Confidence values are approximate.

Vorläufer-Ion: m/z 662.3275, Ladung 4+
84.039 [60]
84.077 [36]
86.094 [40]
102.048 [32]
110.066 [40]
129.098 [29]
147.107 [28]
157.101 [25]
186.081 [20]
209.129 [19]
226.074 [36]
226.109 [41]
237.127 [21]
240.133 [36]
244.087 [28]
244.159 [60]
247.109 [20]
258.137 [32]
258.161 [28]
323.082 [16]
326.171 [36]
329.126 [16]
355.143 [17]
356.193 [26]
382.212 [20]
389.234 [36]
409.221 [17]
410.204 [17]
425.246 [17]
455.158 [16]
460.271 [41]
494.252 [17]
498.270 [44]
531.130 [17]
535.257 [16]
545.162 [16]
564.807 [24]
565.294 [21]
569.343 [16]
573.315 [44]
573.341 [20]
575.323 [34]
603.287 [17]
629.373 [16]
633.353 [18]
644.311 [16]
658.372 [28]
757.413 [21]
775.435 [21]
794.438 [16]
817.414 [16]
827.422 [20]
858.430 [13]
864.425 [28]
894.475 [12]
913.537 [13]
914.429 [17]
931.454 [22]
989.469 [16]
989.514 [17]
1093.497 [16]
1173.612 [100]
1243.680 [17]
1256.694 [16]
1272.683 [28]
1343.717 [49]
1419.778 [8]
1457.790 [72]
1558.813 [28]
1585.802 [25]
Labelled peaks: 389.23 -> y3 +LQ[Deamidated]K, 460.27 -> y4 +A, 817.41 -> y7 +NQD, 931.45 -> y8 +N, 498.27 -> b5, 1173.61 -> b10, 1272.68 -> b11 +V, 1343.72 -> b12 +A, 1457.79 -> b13 +N, 858.43 -> b15++ +EE, 914.43 -> y8-NH3, 644.31 -> b6-NH3, 757.41 -> b7-NH3, 86.09 -> immonium L/I
Peptide call: RQAAAYIRNEVANEENNQDALQ[Deamidated]K 30%

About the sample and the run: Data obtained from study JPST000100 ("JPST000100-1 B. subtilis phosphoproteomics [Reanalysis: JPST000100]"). Sample origin: Bacillus subtilis. Conditions of this sample: extract: phosphopeptide enrichment. Digest: trypsin. Measured on TripleTOF 5600.